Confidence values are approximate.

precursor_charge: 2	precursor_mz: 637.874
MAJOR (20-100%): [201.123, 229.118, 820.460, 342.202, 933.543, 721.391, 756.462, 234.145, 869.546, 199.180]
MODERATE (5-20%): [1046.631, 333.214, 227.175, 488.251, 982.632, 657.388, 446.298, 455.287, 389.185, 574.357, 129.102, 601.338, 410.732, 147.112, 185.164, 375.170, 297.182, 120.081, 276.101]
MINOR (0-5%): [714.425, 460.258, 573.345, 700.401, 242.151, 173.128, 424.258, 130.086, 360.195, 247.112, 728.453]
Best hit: DILLVM[Oxidation]QIVSK - 99%
Monoisotopic mass: 1273.7316 Da | Explained intensity: 93% | From protein: Vacuolar protein sorting-associated protein (SMACR_09548, A0A8S8ZY54) | Species: Sordaria macrospora | Precursor neutral mass: 1273.733 Da | Stretches of unproven order: D1-I2
Ion assignments: 129.102 -> y1-H2O, 130.086 -> y1-NH3, 147.112 -> y1, 199.180 -> internal IL-CO, 201.123 -> a2, 227.175 -> internal IL, 229.118 -> b2, 234.145 -> y2, 242.151 -> internal QI, 247.112 -> internal VM[Oxidation], 276.101 -> internal M[Oxidation]Q, 333.214 -> y3, 342.202 -> b3, 360.195 -> internal LVM[Oxidation], 375.170 -> internal VM[Oxidation]Q, 389.185 -> internal M[Oxidation]QI, 410.732 -> y7 2+, 446.298 -> y4, 455.287 -> b4, 488.251 -> internal LVM[Oxidation]Q, 574.357 -> y5, 657.388 -> y6-CH4SO, 721.391 -> y6, 756.462 -> y7-CH4SO, 820.460 -> y7, 869.546 -> y8-CH4SO, 933.543 -> y8, 982.632 -> y9-CH4SO, 1046.631 -> y9

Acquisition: Sample organism: Sordaria macrospora. Recorded for this sample: strain: R19027 (wild type); genotype: wild type; genome: PRJNA391581; material: mycelium; time: 7 days; medium: BMM liquid medium; method: trypsin digestion, pH 8. Protein digestion was performed with trypsin.